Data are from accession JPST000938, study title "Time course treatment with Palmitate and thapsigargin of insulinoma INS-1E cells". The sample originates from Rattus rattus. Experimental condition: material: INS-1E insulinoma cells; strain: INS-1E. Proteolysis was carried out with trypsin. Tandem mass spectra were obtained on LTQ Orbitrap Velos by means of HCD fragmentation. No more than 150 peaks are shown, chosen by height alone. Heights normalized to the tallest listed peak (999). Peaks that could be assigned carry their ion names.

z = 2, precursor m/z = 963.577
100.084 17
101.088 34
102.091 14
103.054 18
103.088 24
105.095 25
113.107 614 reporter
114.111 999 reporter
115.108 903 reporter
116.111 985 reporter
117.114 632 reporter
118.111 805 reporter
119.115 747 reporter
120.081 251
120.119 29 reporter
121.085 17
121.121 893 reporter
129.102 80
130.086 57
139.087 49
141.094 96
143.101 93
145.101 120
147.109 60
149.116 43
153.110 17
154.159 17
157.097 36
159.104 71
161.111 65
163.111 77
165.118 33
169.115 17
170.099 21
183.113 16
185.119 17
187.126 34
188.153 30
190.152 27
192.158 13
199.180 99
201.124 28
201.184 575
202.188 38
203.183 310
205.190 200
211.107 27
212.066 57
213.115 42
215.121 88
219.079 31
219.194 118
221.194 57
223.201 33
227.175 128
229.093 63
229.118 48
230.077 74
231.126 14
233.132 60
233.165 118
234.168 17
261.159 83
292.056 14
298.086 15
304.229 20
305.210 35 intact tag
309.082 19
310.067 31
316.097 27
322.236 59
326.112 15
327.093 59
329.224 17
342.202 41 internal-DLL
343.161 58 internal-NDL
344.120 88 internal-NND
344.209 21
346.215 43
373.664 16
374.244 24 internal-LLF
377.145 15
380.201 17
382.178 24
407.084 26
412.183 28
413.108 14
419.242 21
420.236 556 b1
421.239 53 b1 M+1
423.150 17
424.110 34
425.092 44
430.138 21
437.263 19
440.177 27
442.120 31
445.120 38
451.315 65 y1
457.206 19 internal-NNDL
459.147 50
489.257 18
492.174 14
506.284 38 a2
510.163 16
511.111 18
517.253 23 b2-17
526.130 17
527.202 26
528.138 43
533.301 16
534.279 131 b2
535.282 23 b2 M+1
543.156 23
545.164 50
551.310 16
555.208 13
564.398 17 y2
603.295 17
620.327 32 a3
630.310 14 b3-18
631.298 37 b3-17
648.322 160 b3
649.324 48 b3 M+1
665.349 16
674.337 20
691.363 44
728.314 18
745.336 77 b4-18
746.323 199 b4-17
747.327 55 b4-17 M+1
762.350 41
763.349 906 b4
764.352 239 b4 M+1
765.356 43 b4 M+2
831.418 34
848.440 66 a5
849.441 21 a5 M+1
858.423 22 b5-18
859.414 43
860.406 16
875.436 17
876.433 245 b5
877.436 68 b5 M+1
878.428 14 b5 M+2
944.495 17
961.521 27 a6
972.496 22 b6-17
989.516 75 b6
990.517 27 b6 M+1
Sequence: [iTRAQ8plex]-DNNDLLLFILK[iTRAQ8plex], firm, 99%
Theoretical neutral mass: 1925.1447 Da | Intensity explained: 66% | Backbone bonds with an ion: 8 of 10 | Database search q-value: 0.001 | Protein: DNA replication licensing factor MCM2 (Mcm2, D3ZP96) | Location: 828-838 | Residues whose order the peaks leave open: L7-I9